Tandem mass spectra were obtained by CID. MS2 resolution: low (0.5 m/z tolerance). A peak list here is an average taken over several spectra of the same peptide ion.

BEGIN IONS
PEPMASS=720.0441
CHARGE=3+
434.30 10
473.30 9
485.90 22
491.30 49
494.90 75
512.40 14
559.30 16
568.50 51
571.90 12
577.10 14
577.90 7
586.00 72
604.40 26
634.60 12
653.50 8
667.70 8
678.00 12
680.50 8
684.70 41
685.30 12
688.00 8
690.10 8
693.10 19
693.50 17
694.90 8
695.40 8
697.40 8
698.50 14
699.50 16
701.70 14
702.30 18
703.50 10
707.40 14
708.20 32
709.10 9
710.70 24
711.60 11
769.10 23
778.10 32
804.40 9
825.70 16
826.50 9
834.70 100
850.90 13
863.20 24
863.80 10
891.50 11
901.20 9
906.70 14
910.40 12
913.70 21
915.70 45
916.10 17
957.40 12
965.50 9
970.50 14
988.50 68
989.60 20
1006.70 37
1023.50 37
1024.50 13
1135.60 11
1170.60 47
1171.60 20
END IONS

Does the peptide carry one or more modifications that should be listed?
No, there is none to report.

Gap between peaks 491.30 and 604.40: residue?
Observed difference: 113.10. Matching residue: leucine or isoleucine (L/I). Residue mass: 113.08.

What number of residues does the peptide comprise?
Length: 20 residues.

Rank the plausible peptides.
DNVPFHTVIFPSSLLGTGEK - confident

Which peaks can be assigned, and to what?
434.30 y4 | 491.30 y5 | 604.40 y6 | 804.40 y8 | 891.50 y9 | 988.50 y10 | 494.90 y10²⁺ | 1135.60 y11 | 568.50 y11²⁺ | 915.70 y17²⁺ | 910.40 b8 | 1023.50 b9 | 512.40 b9²⁺ | 1170.60 b10 | 586.00 b10²⁺ | 634.60 b11²⁺ | 678.00 b12²⁺ | 778.10 b14²⁺ | 834.70 b15²⁺ | 863.20 b16²⁺ | 913.70 b17²⁺ | 1006.70 b19²⁺ | 473.30 y5-H2O | 769.10 b14-H2O²⁺ | 989.60 y10+i | 1024.50 b9+i | 1171.60 b10+i

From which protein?
Probable methionine--tRNA ligase, cytoplasmic (rar1, Q9UUF2), residues 513 to 532.

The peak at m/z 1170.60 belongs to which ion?
The ion observed at m/z 1170.60 is b10. It represents the first 10 residues (DNVPFHTVIF), charge 1+.